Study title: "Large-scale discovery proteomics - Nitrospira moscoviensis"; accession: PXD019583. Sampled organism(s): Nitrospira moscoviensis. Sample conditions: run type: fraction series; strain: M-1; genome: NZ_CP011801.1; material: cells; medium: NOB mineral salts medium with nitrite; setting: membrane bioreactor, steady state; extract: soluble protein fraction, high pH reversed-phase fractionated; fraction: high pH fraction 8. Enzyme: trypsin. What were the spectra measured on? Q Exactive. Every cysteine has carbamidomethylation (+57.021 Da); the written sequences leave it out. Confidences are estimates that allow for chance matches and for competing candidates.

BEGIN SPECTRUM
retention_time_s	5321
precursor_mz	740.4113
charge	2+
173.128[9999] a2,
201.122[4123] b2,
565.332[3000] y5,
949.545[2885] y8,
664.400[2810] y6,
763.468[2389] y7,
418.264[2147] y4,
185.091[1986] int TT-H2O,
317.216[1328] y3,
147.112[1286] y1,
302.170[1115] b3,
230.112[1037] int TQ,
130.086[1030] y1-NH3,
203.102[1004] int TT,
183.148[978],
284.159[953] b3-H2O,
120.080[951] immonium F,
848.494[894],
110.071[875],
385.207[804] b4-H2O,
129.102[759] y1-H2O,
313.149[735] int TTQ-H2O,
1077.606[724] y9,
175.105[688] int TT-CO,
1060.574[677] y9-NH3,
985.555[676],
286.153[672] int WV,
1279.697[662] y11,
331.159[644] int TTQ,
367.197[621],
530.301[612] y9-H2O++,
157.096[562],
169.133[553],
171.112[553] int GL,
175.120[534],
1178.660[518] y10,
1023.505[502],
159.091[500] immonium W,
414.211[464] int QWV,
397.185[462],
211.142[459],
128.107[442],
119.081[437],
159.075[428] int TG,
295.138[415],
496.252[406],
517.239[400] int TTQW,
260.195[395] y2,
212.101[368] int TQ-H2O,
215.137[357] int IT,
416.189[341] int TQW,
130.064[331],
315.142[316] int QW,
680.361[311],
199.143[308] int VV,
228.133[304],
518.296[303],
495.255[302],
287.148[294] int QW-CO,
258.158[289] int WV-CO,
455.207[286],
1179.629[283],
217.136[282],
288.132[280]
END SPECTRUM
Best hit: SITTQWVVFTGLK (almost certain, 99%)
Chemical formula: C70H110N16O19; Matched intensity: 81%; Cleavages seen: 11 of 12; Source protein: Uncharacterized protein (NITMOv2_4591, A0A0K2GJ39); Protein positions: 222-234